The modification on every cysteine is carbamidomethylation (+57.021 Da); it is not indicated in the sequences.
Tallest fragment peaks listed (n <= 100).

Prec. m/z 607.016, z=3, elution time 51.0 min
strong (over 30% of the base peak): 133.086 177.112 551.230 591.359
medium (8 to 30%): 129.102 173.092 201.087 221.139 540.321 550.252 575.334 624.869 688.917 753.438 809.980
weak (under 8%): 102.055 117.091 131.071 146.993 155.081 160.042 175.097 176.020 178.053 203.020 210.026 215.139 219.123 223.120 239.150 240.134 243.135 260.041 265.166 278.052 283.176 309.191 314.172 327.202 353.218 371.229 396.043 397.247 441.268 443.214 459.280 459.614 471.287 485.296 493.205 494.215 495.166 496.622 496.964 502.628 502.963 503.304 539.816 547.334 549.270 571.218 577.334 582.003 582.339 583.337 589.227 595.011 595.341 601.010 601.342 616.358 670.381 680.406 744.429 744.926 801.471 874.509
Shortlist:
1. AELEKVAHQLQALRRG (confidence 0.99)
Elemental formula: C78H135N27O23; Theoretical neutral mass: 1818.0224 Da; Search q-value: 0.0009; Neutral mass: 1818.026 Da
Peaks accounted for: 753.438 (y13(2+)) | 624.869 (y11(2+)) | 688.917 (y12(2+)) | 540.321 (y14(3+)) | 809.980 (y14(2+)) | 201.087 (b2) | 575.334 (y10(2+)) | 173.092 (a2) | 583.337 (y15(3+)) | 601.342 (precursor-NH3(3+)) | 539.816 (y9(2+)) | 314.172 (b3) | 601.010 (precursor-H2O(3+)) | 353.218 (LEK-H2O internal) | 443.214 (b4) | 371.229 (LEK internal) | 502.963 (y13(3+) isotope) | 680.406 (y12-NH3(2+)) | 502.628 (y13(3+)) | 744.926 (y13-NH3(2+)) | 670.381 (b6) | 471.287 (y8(2+)) | 102.055 (Imm-E) | 874.509 (y15(2+)) | 801.471 (y14-NH3(2+)) | 616.358 (y11-NH3(2+)) | 744.429 (y13-H2O(2+))

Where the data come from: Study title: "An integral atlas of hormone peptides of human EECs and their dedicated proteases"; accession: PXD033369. The sample under study is from Homo sapiens. Sample details: genotype: wild type. Enzyme: none (no digestion step). The spectra were recorded on Orbitrap Exploris 480.